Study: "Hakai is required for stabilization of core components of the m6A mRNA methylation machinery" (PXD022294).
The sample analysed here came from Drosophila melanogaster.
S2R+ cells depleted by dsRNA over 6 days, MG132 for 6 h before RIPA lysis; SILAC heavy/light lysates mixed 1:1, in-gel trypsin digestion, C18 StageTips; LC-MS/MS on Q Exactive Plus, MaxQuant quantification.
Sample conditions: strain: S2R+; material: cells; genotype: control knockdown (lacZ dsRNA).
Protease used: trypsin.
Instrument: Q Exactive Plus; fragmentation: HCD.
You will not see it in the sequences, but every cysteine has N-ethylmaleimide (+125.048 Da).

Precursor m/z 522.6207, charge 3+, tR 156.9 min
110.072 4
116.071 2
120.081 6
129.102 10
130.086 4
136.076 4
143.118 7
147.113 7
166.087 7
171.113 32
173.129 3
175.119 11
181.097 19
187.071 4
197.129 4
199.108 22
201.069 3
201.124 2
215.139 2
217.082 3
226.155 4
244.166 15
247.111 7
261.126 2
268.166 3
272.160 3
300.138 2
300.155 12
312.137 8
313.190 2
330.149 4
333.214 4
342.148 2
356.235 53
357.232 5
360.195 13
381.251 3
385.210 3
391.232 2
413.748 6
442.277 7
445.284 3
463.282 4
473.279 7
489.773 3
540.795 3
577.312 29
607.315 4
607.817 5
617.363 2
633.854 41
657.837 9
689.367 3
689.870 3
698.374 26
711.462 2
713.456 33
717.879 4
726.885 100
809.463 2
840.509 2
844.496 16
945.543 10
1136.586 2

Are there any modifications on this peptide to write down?
Negative.

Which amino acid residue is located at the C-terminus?
R, arginine.

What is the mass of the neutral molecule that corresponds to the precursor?
First m/z − 1.00728, then × 3: 1564.840 Da.

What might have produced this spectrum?
#1 LGELCVDLRPAVR (0.99)

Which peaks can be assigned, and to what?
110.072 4 n/a
116.071 2 n/a
120.081 6 n/a
129.102 10 n/a
130.086 4 n/a
136.076 4 n/a
143.118 7 a2
147.113 7 n/a
166.087 7 n/a
171.113 32 b2
173.129 3 n/a
175.119 11 y1
181.097 19 n/a
187.071 4 internal GE
197.129 4 n/a
199.108 22 n/a
201.069 3 n/a
201.124 2 n/a
215.139 2 n/a
217.082 3 n/a
226.155 4 n/a
244.166 15 n/a
247.111 7 n/a
261.126 2 n/a
268.166 3 internal PAV
272.160 3 a3
300.138 2 n/a
300.155 12 b3
312.137 8 n/a
313.190 2 n/a
330.149 4 n/a
333.214 4 n/a
342.148 2 internal LC
356.235 53 y6 2+
357.232 5 n/a
360.195 13 n/a
381.251 3 n/a
385.210 3 n/a
391.232 2 n/a
413.748 6 y7 2+
442.277 7 y4
445.284 3 n/a
463.282 4 y8 2+
473.279 7 n/a
489.773 3 n/a
540.795 3 n/a
577.312 29 y9 2+
607.315 4 n/a
607.817 5 n/a
617.363 2 n/a
633.854 41 y10 2+
657.837 9 n/a
689.367 3 y11-H2O 2+
689.870 3 y11-H2O 2+ iso1
698.374 26 y11 2+
711.462 2 y6
713.456 33 n/a
717.879 4 y12-H2O 2+
726.885 100 y12 2+
809.463 2 y7-NH3
840.509 2 n/a
844.496 16 n/a
945.543 10 n/a
1136.586 2 y9-NH3
Apparently also in the isolation window: VM(+15.99)ILPTVTDEEAHKLFPK, charge 4, m/z 521.78; its peaks: y1 147.113, y2 244.166, b2 247.111, b3 360.195, y3 391.232, b4 473.279, y7 840.509